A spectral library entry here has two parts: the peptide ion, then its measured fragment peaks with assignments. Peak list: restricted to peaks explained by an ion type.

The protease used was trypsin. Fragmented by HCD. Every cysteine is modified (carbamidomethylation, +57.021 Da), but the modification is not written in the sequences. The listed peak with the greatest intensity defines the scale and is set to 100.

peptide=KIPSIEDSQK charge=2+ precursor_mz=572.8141
129.102|100% [y_1-H2O]
147.113|8% [y_1]
242.185|5% [b_2]
362.204|8% [y_3]
452.224|16% [y_8++]
477.229|4% [y_4]
719.351|6% [y_6]
806.388|13% [y_7]
885.437|6% [y_8-H2O]
903.440|54% [y_8]
Match confidence: very strong, 99%